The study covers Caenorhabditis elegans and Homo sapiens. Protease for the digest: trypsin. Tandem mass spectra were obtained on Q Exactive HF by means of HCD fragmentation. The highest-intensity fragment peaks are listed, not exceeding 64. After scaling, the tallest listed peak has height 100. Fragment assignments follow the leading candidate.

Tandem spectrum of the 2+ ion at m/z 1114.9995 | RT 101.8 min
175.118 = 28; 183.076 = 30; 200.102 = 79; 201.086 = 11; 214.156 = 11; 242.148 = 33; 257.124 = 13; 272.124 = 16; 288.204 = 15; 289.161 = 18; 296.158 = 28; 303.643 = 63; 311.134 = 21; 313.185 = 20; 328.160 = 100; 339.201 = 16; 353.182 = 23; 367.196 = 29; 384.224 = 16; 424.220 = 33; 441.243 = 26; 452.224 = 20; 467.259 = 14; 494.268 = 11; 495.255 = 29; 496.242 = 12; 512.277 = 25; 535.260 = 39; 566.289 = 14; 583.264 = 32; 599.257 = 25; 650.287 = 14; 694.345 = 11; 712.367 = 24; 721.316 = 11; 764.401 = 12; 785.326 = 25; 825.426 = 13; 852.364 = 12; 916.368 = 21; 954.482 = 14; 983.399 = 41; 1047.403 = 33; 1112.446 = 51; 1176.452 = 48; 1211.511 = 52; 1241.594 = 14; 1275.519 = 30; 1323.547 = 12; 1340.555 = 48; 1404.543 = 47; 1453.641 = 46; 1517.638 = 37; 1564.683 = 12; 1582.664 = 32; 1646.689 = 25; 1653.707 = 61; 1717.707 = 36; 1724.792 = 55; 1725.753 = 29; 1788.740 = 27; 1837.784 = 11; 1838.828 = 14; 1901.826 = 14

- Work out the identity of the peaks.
  175.118: y1, 289.161: y2, 452.224: y3, 599.257: y4, 785.326: y6, 916.368: y7, 1047.403: y8, 1176.452: y9, 1275.519: y10, 1404.543: y11, 1517.638: y12, 1646.689: y13, 1717.707: y14, 1788.740: y15, 1901.826: y16, 200.102: b2, 328.160: b3, 441.243: b4, 512.277: b5, 712.367: b7, 954.482: b9, 535.260: y4-64, 650.287: y5-64, 852.364: y7-64, 983.399: y8-64, 1112.446: y9-64, 1211.511: y10-64, 1340.555: y11-64, 1453.641: y12-64, 1653.707: y14-64, 183.076: b2-17, 311.134: b3-17, 424.220: b4-17, 494.268: b5-18, 495.255: b5-17, 566.289: b6-17, 694.345: b7-18, 201.086: internal AE, 214.156: internal QL-28, 242.148: internal QL, 257.124: internal QQ, 272.124: internal AAE, 313.185: internal QLA, 384.224: internal QLAA

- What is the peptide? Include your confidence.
  AQQLAAELEVEMMADM[Oxidation]YNR - fairly confident; alternatively AQQLAAELEVEMM[Oxidation]ADMYNR - doubtful
Same sequence; the site is what is uncertain.

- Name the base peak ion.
  m/z 328.160 is assigned as b3, that is, the first 3 residues (AQQ), charge 1+.

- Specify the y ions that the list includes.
  y1, y2, y3, y4, y6, y7, y8, y9, y10, y11, y12, y13, y14, y15 and y16.